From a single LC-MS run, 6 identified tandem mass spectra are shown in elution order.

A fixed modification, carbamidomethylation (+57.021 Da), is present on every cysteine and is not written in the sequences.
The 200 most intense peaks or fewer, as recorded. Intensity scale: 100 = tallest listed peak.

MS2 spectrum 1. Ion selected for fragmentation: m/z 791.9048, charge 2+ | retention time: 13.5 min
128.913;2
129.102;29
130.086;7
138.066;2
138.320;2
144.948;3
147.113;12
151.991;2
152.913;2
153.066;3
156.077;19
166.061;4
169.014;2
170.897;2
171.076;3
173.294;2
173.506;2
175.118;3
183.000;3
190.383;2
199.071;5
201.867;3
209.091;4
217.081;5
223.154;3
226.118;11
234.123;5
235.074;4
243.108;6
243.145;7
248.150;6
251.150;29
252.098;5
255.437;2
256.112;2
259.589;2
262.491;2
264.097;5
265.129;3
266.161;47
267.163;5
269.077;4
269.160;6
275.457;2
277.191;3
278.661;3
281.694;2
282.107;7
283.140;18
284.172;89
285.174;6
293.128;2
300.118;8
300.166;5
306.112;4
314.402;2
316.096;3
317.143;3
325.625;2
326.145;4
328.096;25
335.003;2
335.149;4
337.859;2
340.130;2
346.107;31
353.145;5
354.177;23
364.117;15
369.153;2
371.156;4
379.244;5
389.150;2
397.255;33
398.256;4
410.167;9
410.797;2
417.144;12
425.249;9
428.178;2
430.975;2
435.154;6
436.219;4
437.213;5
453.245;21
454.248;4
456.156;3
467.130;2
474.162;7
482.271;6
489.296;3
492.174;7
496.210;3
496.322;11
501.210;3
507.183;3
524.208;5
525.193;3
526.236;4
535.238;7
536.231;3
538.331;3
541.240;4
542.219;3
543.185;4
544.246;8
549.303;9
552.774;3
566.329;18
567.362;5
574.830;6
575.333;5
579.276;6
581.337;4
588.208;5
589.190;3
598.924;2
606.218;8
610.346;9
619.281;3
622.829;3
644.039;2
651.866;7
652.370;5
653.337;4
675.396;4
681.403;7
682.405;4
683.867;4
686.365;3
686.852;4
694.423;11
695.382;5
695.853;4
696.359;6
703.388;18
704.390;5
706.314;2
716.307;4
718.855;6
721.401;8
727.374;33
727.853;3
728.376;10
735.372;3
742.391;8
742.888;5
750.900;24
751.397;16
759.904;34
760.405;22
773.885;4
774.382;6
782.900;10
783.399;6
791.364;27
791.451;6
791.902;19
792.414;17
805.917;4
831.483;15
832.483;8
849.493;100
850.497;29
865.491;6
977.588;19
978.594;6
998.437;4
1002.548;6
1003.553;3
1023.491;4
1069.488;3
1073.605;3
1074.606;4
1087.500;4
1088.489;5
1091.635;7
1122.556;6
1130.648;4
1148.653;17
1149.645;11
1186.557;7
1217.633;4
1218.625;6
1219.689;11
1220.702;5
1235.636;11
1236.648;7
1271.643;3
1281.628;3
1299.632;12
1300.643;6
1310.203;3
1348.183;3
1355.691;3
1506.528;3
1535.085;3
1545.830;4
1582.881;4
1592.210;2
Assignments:
  147.113 y1 +K
  284.172 y2 +H
  397.255 y3 +L
  496.322 y4 +V
  567.362 y5 +A
  681.403 y6 +N
  849.493 y8 +PA
  425.249 y8^2
  977.588 y9 +K
  489.296 y9^2
  1091.635 y10 +N
  1148.653 y11 +G
  574.830 y11^2
  1219.689 y12 +A
  610.346 y12^2
  683.867 y13^2 +M(+15.99)
  727.374 y14^2 +S
  217.081 b2 +ES
  364.117 b3 +M(+15.99)
  435.154 b4 +A
  492.174 b5 +G
  606.218 b6 +N
  544.246 b11^2
  1186.557 b12 +V
  1299.632 b13 +L
  718.855 b14^2 +H
  129.102 y1-H2O
  130.086 y1-NH3
  266.161 y2-H2O
  379.244 y3-H2O
  1074.606 y10-NH3
  651.866 y13-CH4SO^2
  695.382 y14-CH4SO^2
  199.071 b2-H2O
  300.118 b3-CH4SO
  346.107 b3-H2O
  371.156 b4-CH4SO
  417.144 b4-H2O
  428.178 b5-CH4SO
  474.162 b5-H2O
  542.219 b6-CH4SO
  588.208 b6-H2O
  589.190 b6-NH3
  716.307 b7-H2O
  998.437 b10-H2O
  1023.491 b11-CH4SO
  535.238 b11-H2O^2
  1122.556 b12-CH4SO
  1235.636 b13-CH4SO
  1281.628 b13-H2O
  1271.643 a13
  759.904 parent-CH4SO^2
  782.900 parent-H2O^2
  791.902 parent^2
  223.154 int LH-CO
  235.074 int SM(+15.99)
  243.108 int AGN
  243.145 int NK
  251.150 int LH
  283.140 int PAN
  300.166 int GNK
  306.112 int SM(+15.99)A
  354.177 int PANA
  453.245 int PANAV
  566.329 int PANAVL
  267.163 y2-H2O 13C
  285.174 y2 13C
  398.256 y3 13C
  454.248 int PANAV 13C
  575.333 y11^2 13C
  652.370 y13-CH4SO^2 13C
  682.405 y6 13C
  760.405 parent-CH4SO^2 13C
  783.399 parent-H2O^2 13C
  850.497 y8 13C
  978.594 y9 13C
  1220.702 y12 13C
  1236.648 b13-CH4SO 13C
  1300.643 b13 13C
Best hit: ESM(+15.99)AGNKPANAVLHK, confident, 99%
Source protein: Chromodomain-helicase-DNA-binding protein 4 (CHD4, Q14839)
Location: 1838-1852

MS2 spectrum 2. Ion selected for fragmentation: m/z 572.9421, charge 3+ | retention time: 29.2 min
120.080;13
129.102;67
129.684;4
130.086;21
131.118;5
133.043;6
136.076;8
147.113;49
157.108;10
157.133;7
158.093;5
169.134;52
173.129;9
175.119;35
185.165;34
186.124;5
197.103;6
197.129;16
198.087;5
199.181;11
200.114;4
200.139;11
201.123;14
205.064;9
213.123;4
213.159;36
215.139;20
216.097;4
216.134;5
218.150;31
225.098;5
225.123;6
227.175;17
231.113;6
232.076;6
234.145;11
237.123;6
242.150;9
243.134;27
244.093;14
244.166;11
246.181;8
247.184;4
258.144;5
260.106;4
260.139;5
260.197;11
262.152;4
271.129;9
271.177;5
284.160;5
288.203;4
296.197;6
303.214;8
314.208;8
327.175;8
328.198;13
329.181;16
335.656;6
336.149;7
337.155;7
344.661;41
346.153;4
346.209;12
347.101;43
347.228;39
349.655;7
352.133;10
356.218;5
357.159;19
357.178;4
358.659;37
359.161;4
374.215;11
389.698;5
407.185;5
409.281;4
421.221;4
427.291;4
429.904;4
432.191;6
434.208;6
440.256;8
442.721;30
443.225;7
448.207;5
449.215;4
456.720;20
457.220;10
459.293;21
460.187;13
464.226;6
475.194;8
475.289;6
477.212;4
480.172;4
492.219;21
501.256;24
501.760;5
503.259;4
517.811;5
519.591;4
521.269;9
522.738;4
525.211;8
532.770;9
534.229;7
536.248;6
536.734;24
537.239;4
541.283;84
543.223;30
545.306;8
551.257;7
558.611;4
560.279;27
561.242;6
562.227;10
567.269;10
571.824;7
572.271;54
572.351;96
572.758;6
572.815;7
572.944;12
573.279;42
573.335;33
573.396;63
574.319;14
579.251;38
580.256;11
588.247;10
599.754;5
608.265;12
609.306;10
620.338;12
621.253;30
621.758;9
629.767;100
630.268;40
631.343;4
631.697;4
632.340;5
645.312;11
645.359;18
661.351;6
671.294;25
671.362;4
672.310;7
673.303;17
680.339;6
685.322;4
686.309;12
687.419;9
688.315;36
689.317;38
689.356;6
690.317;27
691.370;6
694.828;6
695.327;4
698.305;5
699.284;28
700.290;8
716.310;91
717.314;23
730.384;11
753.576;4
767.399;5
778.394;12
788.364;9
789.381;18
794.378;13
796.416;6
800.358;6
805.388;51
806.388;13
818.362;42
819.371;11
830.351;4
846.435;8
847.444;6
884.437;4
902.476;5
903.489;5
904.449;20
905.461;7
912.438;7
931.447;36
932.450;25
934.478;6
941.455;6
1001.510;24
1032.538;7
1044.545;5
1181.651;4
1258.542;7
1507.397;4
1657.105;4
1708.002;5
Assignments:
  147.113 y1 +K
  218.150 y2 +A
  346.209 y3 +Q
  459.293 y4 +L
  645.359 y6 +AD
  805.388 y7 +C
  904.449 y8 +V
  1001.510 y9 +P
  501.256 y9^2
  200.114 b1 +(+43.01)-R
  492.219 b3 +YE
  579.251 b4 +S
  716.310 b5 +H
  358.659 b5^2
  407.185 b6^2 +P
  912.438 b7 +V
  456.720 b7^2
  536.734 b8^2 +C
  629.767 b10^2 +AD
  686.309 b11^2 +L
  129.102 y1-H2O
  130.086 y1-NH3
  200.139 y2-H2O
  201.123 y2-NH3
  328.198 y3-H2O
  329.181 y3-NH3
  788.364 y7-NH3
  346.153 b2-NH3
  475.194 b3-NH3
  561.242 b4-H2O
  562.227 b4-NH3
  698.305 b5-H2O
  699.284 b5-NH3
  349.655 b5-H2O^2
  448.207 b7-NH3^2
  621.253 b10-NH3^2
  464.226 a3
  551.257 a4
  688.315 a5
  884.437 a7
  567.269 parent-NH3^3
  572.944 parent^3
  347.101 int CAD
  357.159 int PVC
  357.178 int DLQ
  421.221 int SHPV
  460.187 int CADL
  543.223 int PVCAD
  133.043 immonium C(cam)
  136.076 immonium Y
  359.161 b5^2 13C
  457.220 b7^2 13C
  501.760 y9^2 13C
  537.239 b8^2 13C
  580.256 b4 13C
  621.758 b10-NH3^2 13C
  630.268 b10^2 13C
  700.290 b5-NH3 13C
  717.314 b5 13C
  806.388 y7 13C
Best hit: (+43.01)-RYESHPVCADLQAK, confident, 99%
Source protein: MICOS complex subunit MIC19 (CHCHD3, Q9NX63)
Location: 176-189

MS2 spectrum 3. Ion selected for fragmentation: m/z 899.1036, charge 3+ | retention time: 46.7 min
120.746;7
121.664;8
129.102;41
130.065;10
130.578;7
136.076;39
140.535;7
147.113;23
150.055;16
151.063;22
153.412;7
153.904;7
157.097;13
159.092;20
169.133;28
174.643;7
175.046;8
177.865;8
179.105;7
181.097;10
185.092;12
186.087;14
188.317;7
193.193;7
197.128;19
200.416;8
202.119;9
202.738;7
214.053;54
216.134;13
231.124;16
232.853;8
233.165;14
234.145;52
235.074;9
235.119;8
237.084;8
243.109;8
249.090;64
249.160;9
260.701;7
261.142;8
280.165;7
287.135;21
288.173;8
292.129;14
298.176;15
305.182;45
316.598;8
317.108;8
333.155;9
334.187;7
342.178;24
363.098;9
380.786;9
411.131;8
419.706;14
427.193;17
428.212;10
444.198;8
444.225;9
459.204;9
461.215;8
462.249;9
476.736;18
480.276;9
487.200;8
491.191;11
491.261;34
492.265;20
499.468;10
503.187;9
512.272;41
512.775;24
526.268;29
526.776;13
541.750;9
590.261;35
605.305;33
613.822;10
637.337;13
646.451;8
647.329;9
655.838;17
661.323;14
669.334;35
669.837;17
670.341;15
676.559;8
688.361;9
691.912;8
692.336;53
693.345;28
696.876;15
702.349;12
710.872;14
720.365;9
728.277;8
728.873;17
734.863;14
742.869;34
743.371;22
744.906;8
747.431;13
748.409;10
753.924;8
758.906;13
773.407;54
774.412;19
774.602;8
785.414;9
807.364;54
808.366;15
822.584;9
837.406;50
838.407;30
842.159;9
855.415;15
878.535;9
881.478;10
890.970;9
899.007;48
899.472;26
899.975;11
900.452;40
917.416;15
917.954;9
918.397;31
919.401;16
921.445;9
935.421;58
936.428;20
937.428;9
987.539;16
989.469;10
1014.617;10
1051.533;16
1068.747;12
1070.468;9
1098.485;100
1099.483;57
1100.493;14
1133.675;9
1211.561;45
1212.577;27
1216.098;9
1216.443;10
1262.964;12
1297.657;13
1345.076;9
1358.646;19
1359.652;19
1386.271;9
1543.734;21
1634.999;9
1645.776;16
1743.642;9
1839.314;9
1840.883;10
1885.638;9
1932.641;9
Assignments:
  147.113 y1 +K
  234.145 y2 +S
  305.182 y3 +A
  491.261 y4 +W
  605.305 y5 +N
  692.336 y6 +S
  807.364 y7 +D
  935.421 y8 +Q
  1098.485 y9 +Y
  1211.561 y10 +L
  1358.646 y11 +F
  1840.883 y16
  989.469 y17^2 +H
  249.090 b2 +TM(+15.99)
  491.191 b4 +QN
  590.261 b5 +V
  855.415 b7 +KH
  428.212 b7^2
  476.736 b8^2 +P
  1051.533 b9 +V
  526.268 b9^2
  669.334 b12^2 +TGQ
  742.869 b13^2 +F
  129.102 y1-H2O
  216.134 y2-H2O
  917.416 y8-H2O
  918.397 y8-NH3
  185.092 b2-CH4SO
  427.193 b4-CH4SO
  837.406 b7-H2O
  987.539 b9-CH4SO
  169.133 int PV-CO
  186.087 int GQ
  197.128 int PV
  235.119 int HP
  243.109 int QN
  280.165 int PVT-H2O
  287.135 int TGQ
  292.129 int YQ
  298.176 int PVT
  317.108 int DSN
  333.155 int GQF
  334.187 int HPV
  342.178 int QNV
  503.187 int DSNW
  136.076 immonium Y
  159.092 immonium W
  492.265 y4 13C
  669.837 b12^2 13C
  670.341 b12^2 13C2
  693.345 y6 13C
  743.371 b13^2 13C
  808.366 y7 13C
  838.407 b7-H2O 13C
  919.401 y8-NH3 13C
  936.428 y8 13C
  937.428 y8 13C2
  1099.483 y9 13C
  1100.493 y9 13C2
  1359.652 y11 13C
Best hit: TM(+15.99)QNVKHPVTGQFLYQDSNWASK, confident, 99%
Source protein: Transferrin receptor protein 1 (TFRC, P02786)
Location: 509-531

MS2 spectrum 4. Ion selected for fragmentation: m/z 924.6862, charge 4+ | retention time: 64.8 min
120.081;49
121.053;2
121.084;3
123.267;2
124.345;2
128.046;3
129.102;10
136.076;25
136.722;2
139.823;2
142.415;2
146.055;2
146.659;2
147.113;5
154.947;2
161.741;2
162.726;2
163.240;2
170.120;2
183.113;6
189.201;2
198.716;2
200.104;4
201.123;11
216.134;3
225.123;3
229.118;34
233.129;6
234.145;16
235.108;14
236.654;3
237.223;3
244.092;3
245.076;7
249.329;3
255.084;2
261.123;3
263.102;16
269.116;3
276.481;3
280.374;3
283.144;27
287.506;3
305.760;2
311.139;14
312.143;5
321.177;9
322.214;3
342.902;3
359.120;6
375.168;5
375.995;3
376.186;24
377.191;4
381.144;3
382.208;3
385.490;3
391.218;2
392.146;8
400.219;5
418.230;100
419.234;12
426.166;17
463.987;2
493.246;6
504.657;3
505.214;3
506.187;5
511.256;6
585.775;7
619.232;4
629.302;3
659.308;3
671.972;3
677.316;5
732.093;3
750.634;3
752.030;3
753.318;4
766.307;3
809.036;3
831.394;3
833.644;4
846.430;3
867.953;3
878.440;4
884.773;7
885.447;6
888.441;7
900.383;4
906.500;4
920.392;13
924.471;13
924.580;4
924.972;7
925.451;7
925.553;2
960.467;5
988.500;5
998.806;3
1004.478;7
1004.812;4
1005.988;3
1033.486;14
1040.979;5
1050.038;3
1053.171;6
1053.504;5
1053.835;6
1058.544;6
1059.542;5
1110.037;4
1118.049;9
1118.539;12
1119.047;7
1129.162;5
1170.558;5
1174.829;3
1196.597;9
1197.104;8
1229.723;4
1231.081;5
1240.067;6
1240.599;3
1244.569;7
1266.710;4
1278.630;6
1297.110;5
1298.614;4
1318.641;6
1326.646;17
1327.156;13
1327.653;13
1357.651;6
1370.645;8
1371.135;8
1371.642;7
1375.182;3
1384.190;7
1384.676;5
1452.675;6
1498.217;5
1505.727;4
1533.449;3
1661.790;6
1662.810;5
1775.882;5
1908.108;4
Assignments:
  147.113 y1 +K
  234.145 y2 +S
  321.177 y3 +S
  418.230 y4 +P
  677.316 y7 +SGD
  920.392 y9 +NE
  1033.486 y10 +L
  1170.558 y11 +H
  585.775 y11^2
  659.308 y12^2 +F
  1661.790 y15 +SKE
  831.394 y15^2
  1058.544 y19^2
  1196.597 y21^2 +FE
  1326.646 y23^2 +PY
  884.773 y23^3
  1505.727 y26^2 +DEN
  1053.171 y27^3 +F
  229.118 b2 +ID
  376.186 b3 +F
  129.102 y1-H2O
  216.134 y2-H2O
  400.219 y4-H2O
  1050.038 y19-NH3^2
  1375.182 y24-NH3^2
  201.123 a2
  233.129 int PY-CO
  235.108 int DF-CO
  244.092 int EN
  245.076 int DE
  261.123 int PY
  263.102 int DF
  283.144 int FY-CO
  311.139 int FY
  359.120 int DEN
  375.168 int NPY
  392.146 int FDE
  426.166 int DFY
  506.187 int FDEN
  120.081 immonium F
  136.076 immonium Y
  121.084 immonium F 13C
  312.143 int FY 13C
  377.191 b3 13C
  419.234 y4 13C
  1053.504 y27^3 13C
  1053.835 y27^3 13C2
  1197.104 y21^2 13C
  1327.156 y23^2 13C
  1327.653 y23^2 13C2
Best hit: IDFYFDENPYFENKVLSKEFHLNESGDPSSK, confident, 99%
Source protein: Protein SET (SET, Q01105)
Location: 137-167

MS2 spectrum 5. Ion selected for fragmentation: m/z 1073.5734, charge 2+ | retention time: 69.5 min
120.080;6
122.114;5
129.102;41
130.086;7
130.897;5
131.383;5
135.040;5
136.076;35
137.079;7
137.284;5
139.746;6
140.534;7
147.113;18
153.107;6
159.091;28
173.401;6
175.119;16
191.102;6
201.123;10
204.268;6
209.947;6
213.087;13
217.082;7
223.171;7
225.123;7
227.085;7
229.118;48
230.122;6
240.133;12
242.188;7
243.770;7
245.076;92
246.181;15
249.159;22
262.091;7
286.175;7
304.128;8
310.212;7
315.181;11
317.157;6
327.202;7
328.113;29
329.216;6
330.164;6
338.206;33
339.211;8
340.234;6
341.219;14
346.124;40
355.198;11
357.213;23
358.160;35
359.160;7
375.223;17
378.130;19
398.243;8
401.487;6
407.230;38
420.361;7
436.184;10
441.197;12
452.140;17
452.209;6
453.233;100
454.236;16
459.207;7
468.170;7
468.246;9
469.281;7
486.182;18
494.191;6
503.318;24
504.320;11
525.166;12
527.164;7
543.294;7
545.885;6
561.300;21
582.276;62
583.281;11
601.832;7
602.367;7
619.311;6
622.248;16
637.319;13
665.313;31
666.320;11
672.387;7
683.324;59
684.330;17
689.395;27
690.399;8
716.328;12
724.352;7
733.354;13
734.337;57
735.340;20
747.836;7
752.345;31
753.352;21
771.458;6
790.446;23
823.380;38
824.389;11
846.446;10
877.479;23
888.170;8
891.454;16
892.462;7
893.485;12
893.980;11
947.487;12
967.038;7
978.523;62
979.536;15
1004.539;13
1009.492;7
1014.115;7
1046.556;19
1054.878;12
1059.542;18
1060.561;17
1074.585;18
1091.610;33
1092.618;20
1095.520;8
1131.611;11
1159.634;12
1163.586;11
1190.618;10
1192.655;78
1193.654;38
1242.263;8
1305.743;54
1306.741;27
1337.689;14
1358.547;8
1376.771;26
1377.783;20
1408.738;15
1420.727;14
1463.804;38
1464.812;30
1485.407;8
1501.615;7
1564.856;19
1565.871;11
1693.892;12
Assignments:
  147.113 y1 +K
  246.181 y2 +V
  375.223 y3 +E
  503.318 y4 +K
  689.395 y5 +W
  790.446 y6 +T
  877.479 y7 +S
  978.523 y8 +T
  1091.610 y9 +L
  1192.655 y10 +T
  1305.743 y11 +I
  1376.771 y12 +A
  1463.804 y13 +S
  1564.856 y14 +T
  1693.892 y15 +E
  225.123 b2 +(-17.03)-QL
  338.206 b3 +L
  453.233 b4 +D
  582.276 b5 +E
  683.324 b6 +T
  129.102 y1-H2O
  130.086 y1-NH3
  357.213 y3-H2O
  665.313 b6-H2O
  752.345 b7-H2O
  823.380 b8-H2O
  310.212 a3
  201.123 int LD-CO
  217.082 int DE-CO
  229.118 int LD
  245.076 int DE
  286.175 int AIT
  315.181 int WK
  328.113 int DET-H2O
  346.124 int DET
  358.160 int LDE
  459.207 int LDET
  543.294 int WKEV
  159.091 immonium W
  230.122 int LD 13C
  339.211 b3 13C
  359.160 int LDE 13C
  454.236 b4 13C
  504.320 y4 13C
  583.281 b5 13C
  666.320 b6-H2O 13C
  684.330 b6 13C
  690.399 y5 13C
  753.352 b7-H2O 13C
  824.389 b8-H2O 13C
  1092.618 y9 13C
  1193.654 y10 13C
  1306.741 y11 13C
  1377.783 y12 13C
  1464.812 y13 13C
  1565.871 y14 13C
Best hit: (-17.03)-QLLDETSAITLTSTWKEVK, confident, 99%
Source protein: Transcription elongation regulator 1 (TCERG1, O14776)
Location: 963-981

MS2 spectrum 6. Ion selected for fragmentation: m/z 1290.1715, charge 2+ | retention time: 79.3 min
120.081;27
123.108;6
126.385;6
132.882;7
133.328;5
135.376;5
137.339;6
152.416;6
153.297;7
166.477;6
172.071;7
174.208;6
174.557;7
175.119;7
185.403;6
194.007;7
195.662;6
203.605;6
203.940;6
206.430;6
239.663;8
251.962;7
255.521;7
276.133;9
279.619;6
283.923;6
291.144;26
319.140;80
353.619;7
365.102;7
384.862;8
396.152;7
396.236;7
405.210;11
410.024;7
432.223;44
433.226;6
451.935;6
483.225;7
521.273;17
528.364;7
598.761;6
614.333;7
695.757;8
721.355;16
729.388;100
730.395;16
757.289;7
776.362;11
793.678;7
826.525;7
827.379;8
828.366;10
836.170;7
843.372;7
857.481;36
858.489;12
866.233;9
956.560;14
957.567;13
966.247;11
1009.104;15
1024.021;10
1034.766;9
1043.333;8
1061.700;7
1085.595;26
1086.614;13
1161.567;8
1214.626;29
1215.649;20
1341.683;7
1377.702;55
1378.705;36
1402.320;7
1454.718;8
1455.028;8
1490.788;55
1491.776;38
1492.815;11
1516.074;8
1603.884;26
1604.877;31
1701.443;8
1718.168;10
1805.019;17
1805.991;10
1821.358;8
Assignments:
  175.119 y1 +R
  405.210 y3 +TE
  729.388 y6 +PNL
  857.481 y7 +K
  956.560 y8 +V
  1085.595 y9 +E
  1214.626 y10 +E
  1377.702 y11 +Y
  1490.788 y12 +L
  1603.884 y13 +I
  172.071 b2 +(+43.01)-AG
  319.140 b3 +F
  432.223 b4 +I
  776.362 b7 +QDT
  614.333 y5-H2O
  291.144 a3
  120.081 immonium F
  433.226 b4 13C
  730.395 y6 13C
  858.489 y7 13C
  957.567 y8 13C
  1378.705 y11 13C
  1604.877 y13 13C
Best hit: (+43.01)-AGFIQDTSLILYEEVKPNLTER, confident, 99%
Source protein: Ubiquitin carboxyl-terminal hydrolase 7 (USP7, Q93009)
Location: 724-745

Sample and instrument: Species sampled: Homo sapiens. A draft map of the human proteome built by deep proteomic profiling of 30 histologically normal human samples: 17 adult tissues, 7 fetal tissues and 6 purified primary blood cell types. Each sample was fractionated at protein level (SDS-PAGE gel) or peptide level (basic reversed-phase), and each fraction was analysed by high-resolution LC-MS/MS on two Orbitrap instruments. Sample conditions: clinical group: histologically normal; time: fetal; material: ovary; extract: basic reversed-phase peptide fractionation; method: basic reversed-phase fractionation, LTQ Orbitrap Elite; fraction: 18. Enzyme: trypsin. Frag. method: HCD.